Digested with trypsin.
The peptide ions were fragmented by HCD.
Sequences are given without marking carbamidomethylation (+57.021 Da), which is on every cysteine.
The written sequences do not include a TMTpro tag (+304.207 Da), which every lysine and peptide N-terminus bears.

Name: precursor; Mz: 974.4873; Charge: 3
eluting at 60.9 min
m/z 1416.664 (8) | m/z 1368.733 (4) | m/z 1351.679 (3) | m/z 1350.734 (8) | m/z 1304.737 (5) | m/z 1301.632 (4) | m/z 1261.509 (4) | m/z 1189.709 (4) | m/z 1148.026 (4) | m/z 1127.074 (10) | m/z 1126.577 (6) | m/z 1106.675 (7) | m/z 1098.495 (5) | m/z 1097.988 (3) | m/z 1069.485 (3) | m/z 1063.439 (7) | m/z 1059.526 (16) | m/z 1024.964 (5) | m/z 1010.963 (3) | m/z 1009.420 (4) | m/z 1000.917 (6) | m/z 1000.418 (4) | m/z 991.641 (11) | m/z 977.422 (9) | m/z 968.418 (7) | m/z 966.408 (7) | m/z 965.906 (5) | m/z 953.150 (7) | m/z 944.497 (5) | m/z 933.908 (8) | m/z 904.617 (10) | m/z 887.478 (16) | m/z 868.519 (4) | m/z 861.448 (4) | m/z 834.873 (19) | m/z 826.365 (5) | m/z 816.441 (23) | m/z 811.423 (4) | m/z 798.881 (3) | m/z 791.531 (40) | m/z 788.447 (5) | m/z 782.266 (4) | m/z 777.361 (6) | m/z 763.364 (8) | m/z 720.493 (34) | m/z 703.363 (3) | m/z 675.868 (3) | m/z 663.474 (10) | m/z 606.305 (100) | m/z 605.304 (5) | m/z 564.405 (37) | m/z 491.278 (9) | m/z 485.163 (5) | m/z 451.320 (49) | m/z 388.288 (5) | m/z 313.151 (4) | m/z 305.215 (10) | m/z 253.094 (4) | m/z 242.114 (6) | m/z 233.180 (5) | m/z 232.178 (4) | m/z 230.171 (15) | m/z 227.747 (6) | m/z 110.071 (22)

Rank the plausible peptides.
* GEDPLAGDQNDHDM[Oxidation]DSIAGVLK: very high

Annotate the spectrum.
606.305 (b3) | 451.320 (y1) | 791.531 (y5) | 564.405 (y2) | 720.493 (y4) | 816.441 (b5) | 110.071 (immonium H) | 834.873 (b13(2+)) | 887.478 (b6) | 1059.526 (b8) | 991.641 (y7) | 904.617 (y6) | 663.474 (y3) | 305.215 (tag ion) | 491.278 (b2) | 1416.664 (b11) | 1350.734 (y10-18) | 953.150 (p-64(3+)) | 1106.675 (y8) | 966.408 (b15(2+) 13C) | 777.361 (b12(2+)) | 1000.917 (b16-17(2+)) | 826.365 (b13-17(2+)) | 788.447 (a5) | 1304.737 (y10-64) | 944.497 (b7) | 965.906 (b15(2+)) | 1189.709 (y9-64) | 1301.632 (b10) | 253.094 (internal-DH) | 1000.418 (b16-18(2+)) | 1368.733 (y10) | 1009.420 (b16(2+)) | 703.363 (b4) | 675.868 (y10-18(2+))

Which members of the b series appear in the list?
b2, b3, b4, b5, b6, b7, b8, b10, b11, b12, b13, b15 and b16.